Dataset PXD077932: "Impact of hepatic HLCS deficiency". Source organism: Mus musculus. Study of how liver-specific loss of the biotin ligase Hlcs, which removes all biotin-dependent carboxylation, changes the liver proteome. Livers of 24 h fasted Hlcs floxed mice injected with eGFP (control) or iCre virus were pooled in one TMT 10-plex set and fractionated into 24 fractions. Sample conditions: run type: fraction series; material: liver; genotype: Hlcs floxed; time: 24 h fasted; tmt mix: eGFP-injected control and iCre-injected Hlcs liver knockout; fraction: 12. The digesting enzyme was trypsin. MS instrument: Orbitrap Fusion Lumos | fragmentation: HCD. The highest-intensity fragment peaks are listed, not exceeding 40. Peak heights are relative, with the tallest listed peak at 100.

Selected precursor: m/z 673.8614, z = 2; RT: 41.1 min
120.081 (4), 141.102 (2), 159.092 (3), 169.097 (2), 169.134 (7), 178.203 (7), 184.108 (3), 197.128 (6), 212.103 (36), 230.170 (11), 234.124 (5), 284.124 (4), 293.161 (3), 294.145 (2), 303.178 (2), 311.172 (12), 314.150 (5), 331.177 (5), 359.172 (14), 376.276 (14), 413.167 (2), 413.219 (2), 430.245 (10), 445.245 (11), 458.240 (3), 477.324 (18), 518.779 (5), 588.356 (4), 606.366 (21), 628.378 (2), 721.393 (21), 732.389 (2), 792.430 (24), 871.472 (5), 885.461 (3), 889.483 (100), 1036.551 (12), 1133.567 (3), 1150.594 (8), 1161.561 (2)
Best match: VPNFPADETK[+229.1629] (confidence 0.99)
Precursor mass error: +0.1 ppm
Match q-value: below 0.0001
Protein: Glutamine--tRNA ligase (Qars1, Q8BML9)
Taxon: Mus musculus
Residues the ladder does not order: V1-P2
Assigned peaks:
120.081 4 F immonium
141.102 2 int. PA-CO
159.092 3 n/a
169.097 2 int. PA
169.134 7 a2
178.203 7 n/a
184.108 3 int. PN-CO
197.128 6 b2
212.103 36 int. PN
230.170 11 whole tag
234.124 5 n/a
284.124 4 int. PAD
293.161 3 b3-H2O
294.145 2 b3-NH3
303.178 2 n/a
311.172 12 b3
314.150 5 n/a
331.177 5 n/a
359.172 14 int. PNF
376.276 14 y1
413.167 2 int. PADE
413.219 2 n/a
430.245 10 a4
445.245 11 y6++
458.240 3 b4
477.324 18 y2
518.779 5 y7++
588.356 4 y3-H2O
606.366 21 y3
628.378 2 n/a
721.393 21 y4
732.389 2 n/a
792.430 24 y5
871.472 5 y6-H2O
885.461 3 n/a
889.483 100 y6
1036.551 12 y7
1133.567 3 y8-NH3
1150.594 8 y8
1161.561 2 n/a